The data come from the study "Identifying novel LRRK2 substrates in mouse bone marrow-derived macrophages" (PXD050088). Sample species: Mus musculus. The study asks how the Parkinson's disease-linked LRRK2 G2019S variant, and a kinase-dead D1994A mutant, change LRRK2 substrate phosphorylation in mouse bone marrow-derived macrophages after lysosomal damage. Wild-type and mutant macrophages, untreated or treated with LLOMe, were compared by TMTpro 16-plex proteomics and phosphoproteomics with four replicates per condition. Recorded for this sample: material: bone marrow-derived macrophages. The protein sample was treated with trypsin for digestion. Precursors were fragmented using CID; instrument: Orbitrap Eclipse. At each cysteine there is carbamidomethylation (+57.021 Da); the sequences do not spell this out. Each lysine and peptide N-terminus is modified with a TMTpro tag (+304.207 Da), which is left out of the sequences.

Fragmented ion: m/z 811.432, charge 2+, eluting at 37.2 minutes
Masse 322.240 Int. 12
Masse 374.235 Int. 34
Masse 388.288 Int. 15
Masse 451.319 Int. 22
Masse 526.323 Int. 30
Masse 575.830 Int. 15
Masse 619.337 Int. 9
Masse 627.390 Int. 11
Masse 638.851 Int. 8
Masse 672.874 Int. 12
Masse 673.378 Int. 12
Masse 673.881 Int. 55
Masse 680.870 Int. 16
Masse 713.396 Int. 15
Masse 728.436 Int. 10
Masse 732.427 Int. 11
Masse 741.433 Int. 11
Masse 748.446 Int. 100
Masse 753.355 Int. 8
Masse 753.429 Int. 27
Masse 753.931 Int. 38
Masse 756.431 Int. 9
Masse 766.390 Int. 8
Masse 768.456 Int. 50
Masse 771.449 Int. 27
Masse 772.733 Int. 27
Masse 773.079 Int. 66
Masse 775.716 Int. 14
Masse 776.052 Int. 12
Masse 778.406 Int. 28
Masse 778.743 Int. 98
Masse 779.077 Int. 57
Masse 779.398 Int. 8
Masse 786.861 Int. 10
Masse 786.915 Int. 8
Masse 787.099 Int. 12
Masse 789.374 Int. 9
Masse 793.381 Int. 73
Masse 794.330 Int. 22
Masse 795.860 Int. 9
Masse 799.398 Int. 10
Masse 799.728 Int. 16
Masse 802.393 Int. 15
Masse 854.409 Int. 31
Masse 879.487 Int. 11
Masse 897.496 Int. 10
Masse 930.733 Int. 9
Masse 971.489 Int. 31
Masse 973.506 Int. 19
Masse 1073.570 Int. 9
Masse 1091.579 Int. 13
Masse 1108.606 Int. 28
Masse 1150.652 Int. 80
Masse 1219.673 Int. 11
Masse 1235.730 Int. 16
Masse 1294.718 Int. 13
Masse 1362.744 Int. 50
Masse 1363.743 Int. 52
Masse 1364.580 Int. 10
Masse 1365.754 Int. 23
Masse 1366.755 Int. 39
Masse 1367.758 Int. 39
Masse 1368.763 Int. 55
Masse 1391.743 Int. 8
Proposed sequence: S[Phospho]PREPGYK
Estimated confidence: 98%
Modifications: phosphorylation on S1
Molecular formula: C57[13C]14H115N14[15N]4O22P
Theoretical neutral mass: 1620.8522 Da
Intensity explained: 15%
Cleavages seen: 4 of 7
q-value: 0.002
Species: Mus musculus
Precursor neutral mass: 1620.849 Da
Order not shown by the fragments: P2-R3, P5-Y7
Matched peaks: 451.319 = y(1); 575.830 = y(7)²⁺; 627.390 = b(3)-H3PO4; 756.431 = b(4)-H3PO4; 768.456 = y(4); 854.409 = b(4); 879.487 = y(5)-H2O; 897.496 = y(5); 1073.570 = b(7)-H3PO4; 1150.652 = y(7)